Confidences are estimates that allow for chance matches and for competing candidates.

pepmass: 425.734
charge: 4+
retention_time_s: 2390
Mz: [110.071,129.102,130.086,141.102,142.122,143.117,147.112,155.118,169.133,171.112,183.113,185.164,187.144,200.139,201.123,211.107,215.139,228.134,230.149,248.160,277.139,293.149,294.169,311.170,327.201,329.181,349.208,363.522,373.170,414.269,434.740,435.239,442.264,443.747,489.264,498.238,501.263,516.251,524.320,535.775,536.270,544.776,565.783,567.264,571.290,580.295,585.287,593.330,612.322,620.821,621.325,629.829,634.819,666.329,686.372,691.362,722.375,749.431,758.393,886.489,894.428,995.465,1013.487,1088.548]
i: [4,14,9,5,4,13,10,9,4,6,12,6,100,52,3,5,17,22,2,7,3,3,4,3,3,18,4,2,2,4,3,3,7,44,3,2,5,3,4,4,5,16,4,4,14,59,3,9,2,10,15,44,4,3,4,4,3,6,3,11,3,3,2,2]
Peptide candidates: {"TLNIVASDHRPFTTK": 0.99}
Modified residues: none
Matched intensity: 84%
Protein match: Dihydropyrimidinase-related protein 5 (DPYSL5, Q9BPU6)
Protein positions: 318-332
Species: Homo sapiens
Observed mass: 1698.907 Da
Residues the ladder does not order: T1-L2, P11-F12
Ion assignments: 110.071 Imm-H, 129.102 y1-H2O, 130.086 y1-NH3, 143.117 int VA-CO, 147.112 y1, 171.112 int VA, 187.144 a2, 200.139 int LN-CO, 215.139 b2, 228.134 int LN, 230.149 y2-H2O, 248.160 y2, 294.169 int HR, 311.170 b3-H2O, 327.201 int NIV, 329.181 b3, 349.208 y3, 363.522 y9³⁺, 373.170 int VASD, 414.269 a4, 434.740 y7-H2O²⁺, 435.239 y7-NH3²⁺, 442.264 b4, 443.747 y7²⁺, 501.263 y8²⁺, 535.775 y9-H2O²⁺, 544.776 y9²⁺, 571.290 y10-H2O²⁺, 580.295 y10²⁺, 593.330 y5, 620.821 y11-H2O²⁺, 621.325 y11-H2O²⁺ M+1, 629.829 y11²⁺, 686.372 y12²⁺, 749.431 y6, 886.489 y7, 1088.548 y9

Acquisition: Species sampled: Homo sapiens. Acquired with HCD fragmentation.